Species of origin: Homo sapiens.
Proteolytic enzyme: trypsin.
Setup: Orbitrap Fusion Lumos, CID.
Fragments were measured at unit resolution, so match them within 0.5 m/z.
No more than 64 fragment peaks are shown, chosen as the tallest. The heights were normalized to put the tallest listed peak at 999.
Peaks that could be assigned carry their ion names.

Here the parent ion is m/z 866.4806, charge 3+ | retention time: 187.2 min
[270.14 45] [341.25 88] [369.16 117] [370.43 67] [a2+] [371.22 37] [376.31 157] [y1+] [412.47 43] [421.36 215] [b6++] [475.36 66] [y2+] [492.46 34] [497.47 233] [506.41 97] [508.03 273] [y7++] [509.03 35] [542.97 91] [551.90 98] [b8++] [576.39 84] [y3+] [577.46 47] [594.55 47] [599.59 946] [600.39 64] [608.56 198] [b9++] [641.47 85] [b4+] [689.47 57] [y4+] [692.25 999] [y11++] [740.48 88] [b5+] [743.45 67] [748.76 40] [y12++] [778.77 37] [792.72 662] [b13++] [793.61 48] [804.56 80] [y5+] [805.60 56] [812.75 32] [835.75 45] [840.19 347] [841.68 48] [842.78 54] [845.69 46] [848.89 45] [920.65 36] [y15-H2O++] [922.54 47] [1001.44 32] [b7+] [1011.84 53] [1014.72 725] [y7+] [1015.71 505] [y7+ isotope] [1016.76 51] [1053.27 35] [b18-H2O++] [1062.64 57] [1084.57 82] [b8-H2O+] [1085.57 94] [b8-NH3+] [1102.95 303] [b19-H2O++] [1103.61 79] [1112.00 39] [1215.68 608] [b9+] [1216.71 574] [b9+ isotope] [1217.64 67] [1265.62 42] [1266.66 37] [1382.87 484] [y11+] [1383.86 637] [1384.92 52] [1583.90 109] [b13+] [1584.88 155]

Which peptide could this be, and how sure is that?
- (+229.16)-APENVTC(+57.02)TIPDGVPIDITVK(+229.16) (prob. 99%)

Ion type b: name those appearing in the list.
b4, b5, b6, b7, b8, b9 and b13.

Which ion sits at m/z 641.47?
The annotation at m/z 641.47 is b4+, which stands for the first 4 residues (APEN), charge 1+.

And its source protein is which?
General transcription factor 3C polypeptide 3 (GTF3C3, Q9Y5Q9), residues 372 to 391.